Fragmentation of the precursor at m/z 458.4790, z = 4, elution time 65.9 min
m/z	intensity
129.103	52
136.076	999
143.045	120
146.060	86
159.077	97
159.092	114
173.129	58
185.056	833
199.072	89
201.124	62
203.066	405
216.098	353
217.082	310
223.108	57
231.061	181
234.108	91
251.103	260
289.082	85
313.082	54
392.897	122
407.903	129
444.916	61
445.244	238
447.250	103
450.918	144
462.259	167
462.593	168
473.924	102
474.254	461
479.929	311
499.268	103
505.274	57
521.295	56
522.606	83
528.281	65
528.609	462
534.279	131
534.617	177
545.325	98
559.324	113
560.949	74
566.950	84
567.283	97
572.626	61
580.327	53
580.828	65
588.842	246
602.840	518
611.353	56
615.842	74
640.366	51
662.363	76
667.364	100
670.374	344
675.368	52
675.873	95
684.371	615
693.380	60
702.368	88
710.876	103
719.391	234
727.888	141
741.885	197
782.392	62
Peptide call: DDYSLRLWGPRTHQS - strong
Modifications: none; Molecular formula: C80H119N25O25; Bonds covered: 6 of 14; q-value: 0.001; Source protein: WD repeat-containing protein 26 (LOC113497806, A0A7E5VZ16); Position in protein: 539-553
Ion assignments: Imm-Y 136.076, a2 203.066, y2-H2O 216.098, y12^3 479.929, y2-NH3 217.082, y12^2 719.391, b2 231.061, y13^3+i 534.617, y11^3 450.918, y13^3 534.279, Imm-W 159.092, y12-NH3^2 710.876, y11-NH3^2 667.364, y11^2 675.873, y2 234.108, y7 782.392, y14^3 572.626

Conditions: The origin of the sample is Trichoplusia ni. Conditions of this sample: strain: High Five cells; material: purified recombinant human UBR4/KCMF1/CALM1 complex with copurified insect proteins; extract: HisTrap affinity and size-exclusion purification. The proteins were cleaved with Asp-N. Instrument: Orbitrap Exploris 480 (fragmentation by HCD).